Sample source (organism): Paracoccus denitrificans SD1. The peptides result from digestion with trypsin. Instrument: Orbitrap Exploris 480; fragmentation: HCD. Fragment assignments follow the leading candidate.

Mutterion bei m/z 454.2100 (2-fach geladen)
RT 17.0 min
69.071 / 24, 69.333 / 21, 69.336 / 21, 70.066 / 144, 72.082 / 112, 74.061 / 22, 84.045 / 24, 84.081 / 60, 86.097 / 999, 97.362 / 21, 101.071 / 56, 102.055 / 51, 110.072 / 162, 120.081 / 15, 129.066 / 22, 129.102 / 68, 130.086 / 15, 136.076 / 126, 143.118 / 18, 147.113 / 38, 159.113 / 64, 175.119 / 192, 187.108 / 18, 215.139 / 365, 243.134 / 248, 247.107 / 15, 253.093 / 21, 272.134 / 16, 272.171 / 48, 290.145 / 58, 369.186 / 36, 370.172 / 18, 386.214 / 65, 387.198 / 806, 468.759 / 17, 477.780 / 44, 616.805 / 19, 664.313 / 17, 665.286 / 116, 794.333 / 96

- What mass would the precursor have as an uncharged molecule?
  906.405 Da, from (m/z − 1.00728) × 2.

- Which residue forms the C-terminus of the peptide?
  Arginine, symbol R.

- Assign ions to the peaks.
  175.119 is y1, 290.145 is y2, 387.198 is y3, 665.286 is y5, 794.333 is y6, 243.134 is b2, 272.134 is y2-H2O, 369.186 is y3-H2O, 370.172 is y3-NH3, 215.139 is a2, 70.066 is immonium P, 84.045 is immonium E-H2O, 86.097 is immonium L/I, 102.055 is immonium E, 136.076 is immonium Y

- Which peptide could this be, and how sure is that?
  IEYDPN[+0.9840]R - very high

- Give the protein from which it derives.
  Large ribosomal subunit protein uL2 (rplB, A1B030), residues 81 to 87.